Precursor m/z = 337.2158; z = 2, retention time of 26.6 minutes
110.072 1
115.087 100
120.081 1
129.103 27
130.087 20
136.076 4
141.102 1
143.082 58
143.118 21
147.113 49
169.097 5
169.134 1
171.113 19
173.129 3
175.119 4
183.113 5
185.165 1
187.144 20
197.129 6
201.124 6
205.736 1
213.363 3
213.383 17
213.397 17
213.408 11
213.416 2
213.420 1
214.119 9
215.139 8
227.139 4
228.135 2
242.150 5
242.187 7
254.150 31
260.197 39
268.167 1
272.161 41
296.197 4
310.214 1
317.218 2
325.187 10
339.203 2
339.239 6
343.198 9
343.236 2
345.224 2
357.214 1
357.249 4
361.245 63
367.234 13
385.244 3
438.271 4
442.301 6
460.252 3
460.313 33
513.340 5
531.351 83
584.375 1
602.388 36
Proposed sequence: AAAVTLK (confident)
Calculated monoisotopic mass: 672.4170 Da
Precursor error: +0.0 ppm
Intensity explained: 85%
Bond coverage: 6 of 6
Source protein: Pyruvate dehydrogenase protein X component, mitochondrial (PDHX, O00330)
Location: 335-341
Precursor neutral mass: 672.417 Da
Fragment assignments:
115.087  a2
129.103  y1-H2O
130.087  y1-NH3
143.082  b2
143.118  AV-CO internal
147.113  y1
171.113  AV internal
173.129  VT-CO internal
183.113  VT-H2O internal
187.144  TL-CO internal
197.129  TL-H2O internal
201.124  VT internal
214.119  b3
215.139  TL internal
242.150  AAV internal
242.187  y2-H2O
254.150  AVT-H2O internal
260.197  y2
272.161  AVT internal
343.198  AAVT internal
343.236  y3-H2O
361.245  y3
385.244  AVTL internal
442.301  y4-H2O
460.313  y4
513.340  y5-H2O
531.351  y5
584.375  y6-H2O
602.388  y6

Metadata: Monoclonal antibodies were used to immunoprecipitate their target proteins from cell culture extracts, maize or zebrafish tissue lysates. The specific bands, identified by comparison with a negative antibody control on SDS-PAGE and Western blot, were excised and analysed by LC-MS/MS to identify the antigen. Experimental condition: material: SDS-PAGE gel band of immunoprecipitate; treatment: immunoprecipitation with monoclonal antibody; extract: antibody pull-down, in-gel digest. Protein cleavage by trypsin. Method used for fragmentation: HCD.